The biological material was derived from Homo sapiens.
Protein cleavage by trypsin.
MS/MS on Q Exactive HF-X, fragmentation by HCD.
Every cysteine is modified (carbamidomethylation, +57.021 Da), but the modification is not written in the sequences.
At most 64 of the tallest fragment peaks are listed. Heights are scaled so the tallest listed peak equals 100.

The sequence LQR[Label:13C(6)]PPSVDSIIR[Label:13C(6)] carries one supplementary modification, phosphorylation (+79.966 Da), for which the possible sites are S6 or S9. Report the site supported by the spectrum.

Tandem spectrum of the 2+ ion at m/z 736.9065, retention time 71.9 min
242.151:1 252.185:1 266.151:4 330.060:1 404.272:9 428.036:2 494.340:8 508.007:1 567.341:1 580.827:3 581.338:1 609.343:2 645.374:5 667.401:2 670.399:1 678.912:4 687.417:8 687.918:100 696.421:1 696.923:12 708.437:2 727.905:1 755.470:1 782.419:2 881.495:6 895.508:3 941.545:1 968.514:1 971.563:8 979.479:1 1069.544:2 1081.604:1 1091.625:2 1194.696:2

The modification is placed on S6, which gives LQR[Label:13C(6)]PPS[Phospho]VDSIIR[Label:13C(6)]. It is S6, and not S9, that fits y4 at 494.340, y6 at 708.437 and b8 at 979.479.

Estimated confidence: very strong
Fragment assignments: 242.151: b2, 404.272: b3, 494.340: y4, 567.341: y10-H3PO4(2+), 667.401: b6-H3PO4, 687.918: precursor-H3PO4(2+), 708.437: y6, 727.905: precursor-H2O(2+), 881.495: b8-H3PO4, 971.563: y9-H3PO4, 979.479: b8, 1069.544: y9, 1081.604: b10-H3PO4, 1194.696: b11-H3PO4